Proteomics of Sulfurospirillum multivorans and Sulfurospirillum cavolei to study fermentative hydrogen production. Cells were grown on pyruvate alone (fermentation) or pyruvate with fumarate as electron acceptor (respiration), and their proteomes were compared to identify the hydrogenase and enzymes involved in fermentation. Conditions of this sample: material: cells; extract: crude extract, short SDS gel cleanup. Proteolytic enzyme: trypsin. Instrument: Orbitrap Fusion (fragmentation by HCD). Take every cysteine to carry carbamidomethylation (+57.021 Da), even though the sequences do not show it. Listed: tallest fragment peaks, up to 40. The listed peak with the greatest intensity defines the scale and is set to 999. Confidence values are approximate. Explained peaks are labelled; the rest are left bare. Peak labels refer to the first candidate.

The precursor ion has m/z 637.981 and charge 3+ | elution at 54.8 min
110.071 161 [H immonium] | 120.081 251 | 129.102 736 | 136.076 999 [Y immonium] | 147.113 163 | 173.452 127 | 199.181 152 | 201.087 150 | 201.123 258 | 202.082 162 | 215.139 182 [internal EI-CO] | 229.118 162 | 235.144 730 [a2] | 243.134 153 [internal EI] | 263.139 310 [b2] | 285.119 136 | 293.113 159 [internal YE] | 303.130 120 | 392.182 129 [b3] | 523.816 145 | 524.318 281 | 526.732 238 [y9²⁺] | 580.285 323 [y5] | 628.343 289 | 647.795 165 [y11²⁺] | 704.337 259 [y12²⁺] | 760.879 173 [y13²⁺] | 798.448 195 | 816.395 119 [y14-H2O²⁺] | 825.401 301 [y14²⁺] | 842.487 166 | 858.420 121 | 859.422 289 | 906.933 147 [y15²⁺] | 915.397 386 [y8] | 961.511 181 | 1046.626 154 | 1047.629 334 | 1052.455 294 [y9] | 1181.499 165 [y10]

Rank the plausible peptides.
VYEILLEHGYDYGNRA
Assignment confidence: 99%

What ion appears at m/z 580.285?
The ion y5 gives the peak at m/z 580.285; it corresponds to the last 5 residues (YGNRA), charge 1+.

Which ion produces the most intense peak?
The m/z 136.076 peak is Y immonium, meaning the immonium ion of tyrosine.

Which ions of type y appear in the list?
y5, y8, y9, y10, y11, y12, y13, y14 and y15.

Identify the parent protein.
Redox-active protein (SMUL_2097, A0AA86AP79, Sulfurospirillum multivorans), residues 133 to 148.